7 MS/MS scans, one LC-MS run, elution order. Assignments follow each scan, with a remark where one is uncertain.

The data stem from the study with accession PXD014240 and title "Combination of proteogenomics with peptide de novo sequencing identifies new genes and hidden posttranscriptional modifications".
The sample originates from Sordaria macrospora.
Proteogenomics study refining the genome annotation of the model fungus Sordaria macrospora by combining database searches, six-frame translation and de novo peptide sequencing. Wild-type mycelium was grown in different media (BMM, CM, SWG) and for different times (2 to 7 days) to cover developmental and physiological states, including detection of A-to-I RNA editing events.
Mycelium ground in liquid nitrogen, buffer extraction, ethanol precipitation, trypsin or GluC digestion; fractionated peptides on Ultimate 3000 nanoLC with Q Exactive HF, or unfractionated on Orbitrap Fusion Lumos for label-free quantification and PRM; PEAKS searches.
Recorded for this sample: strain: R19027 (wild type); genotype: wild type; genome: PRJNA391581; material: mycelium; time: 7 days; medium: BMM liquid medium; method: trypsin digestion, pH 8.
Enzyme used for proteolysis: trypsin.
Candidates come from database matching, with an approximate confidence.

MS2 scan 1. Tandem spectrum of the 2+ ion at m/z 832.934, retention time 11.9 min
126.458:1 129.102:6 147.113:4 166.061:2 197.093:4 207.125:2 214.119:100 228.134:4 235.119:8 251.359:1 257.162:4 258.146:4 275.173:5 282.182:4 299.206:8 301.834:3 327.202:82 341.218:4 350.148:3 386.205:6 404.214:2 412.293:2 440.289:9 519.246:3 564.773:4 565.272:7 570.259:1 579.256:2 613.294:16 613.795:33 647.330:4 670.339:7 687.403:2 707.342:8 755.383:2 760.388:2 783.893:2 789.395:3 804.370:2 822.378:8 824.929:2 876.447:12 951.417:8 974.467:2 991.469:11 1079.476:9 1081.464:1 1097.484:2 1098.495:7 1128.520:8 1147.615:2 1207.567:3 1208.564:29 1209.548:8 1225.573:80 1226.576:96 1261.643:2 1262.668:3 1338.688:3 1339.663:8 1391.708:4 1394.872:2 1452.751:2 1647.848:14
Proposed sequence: VNILPHDTQKDEQK (very strong)
Observed mass: 1663.853 Da
Assignments: {"y1-H2O": 129.102, "y1": 147.113, "b2-NH3": 197.093, "internal PH-CO": 207.125, "b2": 214.119, "internal NI": 228.134, "internal PH": 235.119, "y2-H2O": 257.162, "y2-NH3": 258.146, "y2": 275.173, "a3": 299.206, "b3": 327.202, "internal NIL": 341.218, "internal PHD": 350.148, "y3-H2O": 386.205, "y3": 404.214, "a4": 412.293, "b4": 440.289, "y4": 519.246, "y9++": 564.773, "internal PHDTQ": 579.256, "y10++": 613.294, "y5": 647.330, "y7": 876.447, "y8": 991.469, "y9": 1128.520, "y10-H2O": 1207.567, "y10-NH3": 1208.564, "y10": 1225.573, "y10 isotope": 1226.576, "b11": 1261.643, "y11": 1338.688}

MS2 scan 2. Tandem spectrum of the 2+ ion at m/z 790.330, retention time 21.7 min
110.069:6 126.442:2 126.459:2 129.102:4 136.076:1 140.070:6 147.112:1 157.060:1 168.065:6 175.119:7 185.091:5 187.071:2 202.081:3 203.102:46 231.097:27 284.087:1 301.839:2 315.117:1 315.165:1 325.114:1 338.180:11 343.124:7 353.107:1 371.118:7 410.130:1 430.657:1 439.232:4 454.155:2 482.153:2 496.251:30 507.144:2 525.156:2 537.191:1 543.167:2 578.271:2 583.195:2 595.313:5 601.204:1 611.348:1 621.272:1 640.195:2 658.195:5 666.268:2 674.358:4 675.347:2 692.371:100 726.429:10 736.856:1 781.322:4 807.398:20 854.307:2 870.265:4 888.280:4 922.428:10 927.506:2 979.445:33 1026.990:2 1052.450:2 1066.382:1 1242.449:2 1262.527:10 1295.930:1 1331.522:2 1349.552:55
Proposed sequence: TESN[Ammonia-loss]GEGDDPVGTYR (moderate)
Observed mass: 1578.645 Da
Assignments: {"imm(Y)": 136.076, "y1": 175.119, "internal GE": 187.071, "a2": 203.102, "b2": 231.097, "internal N[Ammonia-loss]GE": 284.087, "y2": 338.180, "internal ESN[Ammonia-loss]G": 371.118, "y3": 439.232, "b5-H2O": 454.155, "y4": 496.251, "b6-H2O": 583.195, "y5": 595.313, "b6": 601.204, "y13-H2O++": 666.268, "y6-H2O": 674.358, "y6-NH3": 675.347, "y6": 692.371, "precursor-H2O++": 781.322, "y7": 807.398, "b9-H2O": 870.265, "b9": 888.280, "y8": 922.428, "y9": 979.445, "b11-H2O": 1066.382, "y12": 1262.527, "y13": 1349.552}

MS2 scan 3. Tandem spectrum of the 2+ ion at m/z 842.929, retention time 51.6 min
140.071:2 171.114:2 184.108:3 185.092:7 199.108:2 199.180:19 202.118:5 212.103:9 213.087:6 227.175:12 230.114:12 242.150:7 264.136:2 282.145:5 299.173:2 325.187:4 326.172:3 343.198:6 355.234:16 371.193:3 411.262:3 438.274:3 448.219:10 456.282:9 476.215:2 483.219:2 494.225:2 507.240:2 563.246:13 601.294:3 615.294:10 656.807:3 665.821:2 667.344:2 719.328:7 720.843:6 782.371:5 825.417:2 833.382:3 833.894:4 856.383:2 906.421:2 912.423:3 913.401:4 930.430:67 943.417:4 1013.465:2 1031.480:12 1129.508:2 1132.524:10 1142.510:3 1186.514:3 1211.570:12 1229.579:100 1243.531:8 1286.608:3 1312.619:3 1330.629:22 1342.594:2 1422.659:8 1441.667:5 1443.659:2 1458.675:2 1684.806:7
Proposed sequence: ILQTPTTPNGVDFN[Ammonia-loss]GK (moderate)
Observed mass: 1683.843 Da
Assignments: {"internal TP-CO": 171.114, "internal PN-CO": 184.108, "internal TP": 199.108, "a2": 199.180, "internal QT-CO": 202.118, "internal PN": 212.103, "b2": 227.175, "internal QT": 230.114, "internal LQ": 242.150, "internal LQT-H2O": 325.187, "internal LQT": 343.198, "b3": 355.234, "b4-H2O": 438.274, "y4": 448.219, "b4": 456.282, "internal PNGVD": 483.219, "y10-H2O++": 507.240, "y5": 563.246, "y12++": 615.294, "y13-H2O++": 656.807, "y13++": 665.821, "y14-H2O++": 720.843, "y8": 833.382, "y9-H2O": 912.423, "y9-NH3": 913.401, "y9": 930.430, "y10-H2O": 1013.465, "y10": 1031.480, "y11": 1132.524, "y12-H2O": 1211.570, "y12": 1229.579, "y13-H2O": 1312.619, "y13": 1330.629, "y14-NH3": 1441.667, "y14": 1458.675}

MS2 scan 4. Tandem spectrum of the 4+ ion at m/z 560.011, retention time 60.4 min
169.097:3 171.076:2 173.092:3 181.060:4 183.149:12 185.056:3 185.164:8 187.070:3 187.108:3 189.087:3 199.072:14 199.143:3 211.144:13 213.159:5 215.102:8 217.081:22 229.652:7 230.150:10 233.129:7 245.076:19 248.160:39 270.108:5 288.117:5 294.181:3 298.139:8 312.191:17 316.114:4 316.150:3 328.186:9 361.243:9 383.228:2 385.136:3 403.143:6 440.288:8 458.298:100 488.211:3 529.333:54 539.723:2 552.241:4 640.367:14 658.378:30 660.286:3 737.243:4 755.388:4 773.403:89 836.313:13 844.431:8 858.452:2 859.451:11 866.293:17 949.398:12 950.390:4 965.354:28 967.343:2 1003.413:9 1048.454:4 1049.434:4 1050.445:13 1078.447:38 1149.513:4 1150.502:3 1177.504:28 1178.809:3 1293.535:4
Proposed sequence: RWC[Glutathione]DVLVDTADEAPLTK (strong)
Observed mass: 2236.015 Da
Assignments: {"internal AP": 169.097, "internal TA": 173.092, "internal PL-CO": 183.149, "internal VL-CO": 185.164, "internal AD": 187.070, "internal DV-CO": 187.108, "internal DT-CO": 189.087, "internal DT-H2O": 199.072, "internal PL": 211.144, "internal VL": 213.159, "internal DV": 215.102, "internal DT": 217.081, "y4++": 229.652, "y2-H2O": 230.150, "internal DE": 245.076, "y2": 248.160, "internal DTA-H2O": 270.108, "internal DTA": 288.117, "internal PLT-H2O": 294.181, "internal EAP": 298.139, "internal PLT": 312.191, "internal ADE": 316.114, "internal VDT": 316.150, "internal DVL": 328.186, "y3": 361.243, "internal APLT": 383.228, "internal DTAD": 403.143, "y4-H2O": 440.288, "y4": 458.298, "y5": 529.333, "b6++": 539.723, "y6-H2O": 640.367, "y6": 658.378, "y7-H2O": 755.388, "y7": 773.403, "y8": 844.431, "b4": 866.293, "b5": 965.354, "a6": 1050.445, "b6": 1078.447, "a7": 1149.513, "b7": 1177.504}

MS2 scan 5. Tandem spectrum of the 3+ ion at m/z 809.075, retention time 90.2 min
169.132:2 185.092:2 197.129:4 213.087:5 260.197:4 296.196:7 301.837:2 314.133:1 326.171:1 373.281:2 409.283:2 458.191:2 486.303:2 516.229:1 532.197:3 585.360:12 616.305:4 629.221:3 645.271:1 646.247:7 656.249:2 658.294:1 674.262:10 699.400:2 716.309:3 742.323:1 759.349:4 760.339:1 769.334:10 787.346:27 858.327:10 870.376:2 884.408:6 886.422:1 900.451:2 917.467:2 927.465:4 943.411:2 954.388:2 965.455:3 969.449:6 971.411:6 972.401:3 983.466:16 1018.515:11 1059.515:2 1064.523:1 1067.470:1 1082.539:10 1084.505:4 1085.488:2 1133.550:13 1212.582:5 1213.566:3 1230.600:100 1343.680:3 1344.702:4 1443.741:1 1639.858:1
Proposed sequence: AAEGETDIPVVIPDTW[Dioxidation]NPDILK (strong)
Observed mass: 2424.203 Da
Assignments: {"internal PV-CO": 169.132, "internal PD-CO": 185.092, "internal PV": 197.129, "internal PD": 213.087, "y2": 260.197, "internal PVV": 296.196, "internal PDT": 314.133, "internal DIP": 326.171, "y3": 373.281, "internal IPVV": 409.283, "b5": 458.191, "y5": 585.360, "internal PDTW[Dioxidation]N": 646.247, "b7-H2O": 656.249, "b7": 674.262, "y6": 699.400, "a8": 759.349, "b8-H2O": 769.334, "b8": 787.346, "b9": 884.408, "y7-NH3": 900.451, "y7": 917.467, "b10-H2O": 965.455, "b10": 983.466, "y8": 1018.515, "b11-H2O": 1064.523, "b11": 1082.539, "y9": 1133.550, "y10-H2O": 1212.582, "y10-NH3": 1213.566, "y10": 1230.600, "y11": 1343.680}

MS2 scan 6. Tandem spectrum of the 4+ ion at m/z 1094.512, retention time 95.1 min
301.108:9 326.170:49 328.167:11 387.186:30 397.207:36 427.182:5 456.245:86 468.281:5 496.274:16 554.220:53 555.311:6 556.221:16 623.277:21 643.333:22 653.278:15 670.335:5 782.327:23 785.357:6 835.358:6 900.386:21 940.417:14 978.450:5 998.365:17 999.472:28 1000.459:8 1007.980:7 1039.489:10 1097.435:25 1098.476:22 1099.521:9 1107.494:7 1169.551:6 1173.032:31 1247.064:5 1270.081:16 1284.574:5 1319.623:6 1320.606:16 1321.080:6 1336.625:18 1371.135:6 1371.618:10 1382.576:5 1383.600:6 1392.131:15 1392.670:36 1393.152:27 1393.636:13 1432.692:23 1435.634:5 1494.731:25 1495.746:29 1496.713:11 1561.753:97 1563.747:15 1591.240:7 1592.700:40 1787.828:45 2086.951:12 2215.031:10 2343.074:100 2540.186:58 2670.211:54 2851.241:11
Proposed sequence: DLQHEPDRQSILEPEPEAEEPVMLPLDAVVDDDVPT[Phospho]EK (strong)
Observed mass: 4374.019 Da
Assignments: {"internal EPV": 326.170, "internal PVM": 328.167, "internal PLDA": 397.207, "internal EPEA": 427.182, "y4-H3PO4": 456.245, "internal PLDAV": 496.274, "y4": 554.220, "y5-H3PO4": 555.311, "internal PEAEE": 556.221, "b5": 623.277, "y5": 653.278, "y6-H3PO4": 670.335, "y7-H3PO4": 785.357, "b7": 835.358, "y8-H3PO4": 900.386, "y8": 998.365, "y9-H3PO4": 999.472, "y18-H2O++": 1007.980, "y9": 1097.435, "b19++": 1107.494, "y11-H3PO4": 1169.551, "y21-NH3++": 1173.032, "b22++": 1270.081, "y12-H3PO4": 1284.574, "b11": 1319.623, "y12": 1382.576, "b24++": 1392.131, "b12": 1432.692, "y14-H3PO4": 1494.731, "y14-H3PO4 isotope": 1495.746, "b13": 1561.753, "y14": 1592.700, "b15": 1787.828, "b20": 2343.074, "b23": 2670.211}

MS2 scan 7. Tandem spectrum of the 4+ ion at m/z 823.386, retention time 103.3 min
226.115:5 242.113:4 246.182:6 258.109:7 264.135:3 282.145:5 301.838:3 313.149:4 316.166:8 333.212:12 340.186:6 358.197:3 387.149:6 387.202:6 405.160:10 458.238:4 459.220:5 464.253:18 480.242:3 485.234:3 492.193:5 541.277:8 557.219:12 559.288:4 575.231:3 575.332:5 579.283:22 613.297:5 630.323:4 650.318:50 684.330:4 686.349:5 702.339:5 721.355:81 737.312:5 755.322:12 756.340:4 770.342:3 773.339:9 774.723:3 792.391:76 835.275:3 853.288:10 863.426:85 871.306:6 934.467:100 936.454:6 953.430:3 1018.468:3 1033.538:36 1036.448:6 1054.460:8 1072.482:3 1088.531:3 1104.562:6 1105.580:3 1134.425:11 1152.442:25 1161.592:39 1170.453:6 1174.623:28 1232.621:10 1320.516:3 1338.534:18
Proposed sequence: STSEST[Phospho]PTPTTPAFAATATSAAGAVAAAAADMSVK (weak); else STSESTPT[Phospho]PTTPAFAATATSAAGAVAAAAADMSVK (very weak)
Observed mass: 3289.515 Da
Assignments for the leading candidate: {"y2": 246.182, "b3-H2O": 258.109, "internal PAF": 316.166, "y3": 333.212, "b4-H2O": 387.149, "internal PAFA": 387.202, "b4": 405.160, "internal PAFAA": 458.238, "y10-NH3++": 459.220, "y4": 464.253, "b5": 492.193, "internal PAFAAT": 559.288, "b6-H3PO4": 575.231, "y5": 579.283, "y6": 650.318, "y7": 721.355, "b8-H3PO4": 773.339, "y8": 792.391, "b8-H2O": 853.288, "y9": 863.426, "b8": 871.306, "y10": 934.467, "y11": 1033.538, "b11-H3PO4": 1072.482, "y12": 1104.562, "b11-H2O": 1152.442, "y13": 1161.592, "b11": 1170.453, "y14": 1232.621, "b13-H2O": 1320.516, "b13": 1338.534}